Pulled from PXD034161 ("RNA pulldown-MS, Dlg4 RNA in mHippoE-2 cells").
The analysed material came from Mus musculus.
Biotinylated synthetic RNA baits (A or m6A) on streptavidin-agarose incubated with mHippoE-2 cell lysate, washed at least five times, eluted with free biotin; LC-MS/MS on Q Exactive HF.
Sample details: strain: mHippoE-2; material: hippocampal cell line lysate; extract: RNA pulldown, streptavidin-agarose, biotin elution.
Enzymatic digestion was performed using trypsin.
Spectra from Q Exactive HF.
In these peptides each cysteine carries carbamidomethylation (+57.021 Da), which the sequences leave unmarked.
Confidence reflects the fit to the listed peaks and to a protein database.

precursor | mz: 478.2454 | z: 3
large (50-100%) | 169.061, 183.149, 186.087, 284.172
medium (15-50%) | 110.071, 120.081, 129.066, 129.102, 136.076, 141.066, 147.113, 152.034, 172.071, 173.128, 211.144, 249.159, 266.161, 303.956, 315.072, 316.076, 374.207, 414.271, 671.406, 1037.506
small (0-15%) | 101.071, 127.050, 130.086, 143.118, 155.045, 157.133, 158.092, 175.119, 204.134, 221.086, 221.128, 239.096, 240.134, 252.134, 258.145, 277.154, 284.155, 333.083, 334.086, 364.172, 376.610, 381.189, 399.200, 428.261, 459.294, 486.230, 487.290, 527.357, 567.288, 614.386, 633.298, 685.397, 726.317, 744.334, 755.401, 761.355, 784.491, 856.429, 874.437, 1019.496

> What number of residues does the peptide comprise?
Length: 12 residues.

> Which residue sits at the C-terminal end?
The residue is lysine (K).

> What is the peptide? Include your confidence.
1. GQPIYIQFSN(deam)HK (confidence 99%)

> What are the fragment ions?
101.071 [imm(Q)], 110.071 [imm(H)], 120.081 [imm(F)], 129.102 [y1-H2O], 130.086 [y1-NH3], 136.076 [imm(Y)], 147.113 [y1], 158.092 [a2], 169.061 [b2-NH3], 186.087 [b2], 266.161 [y2-H2O], 284.172 [y2], 374.207 [internal PIY], 381.189 [y3-H2O], 399.200 [y3], 486.230 [y4], 487.290 [internal PIYI], 567.288 [y9-NH3^2], 633.298 [y5], 744.334 [y6-NH3], 761.355 [y6], 856.429 [y7-H2O], 874.437 [y7], 1019.496 [y8-H2O], 1037.506 [y8]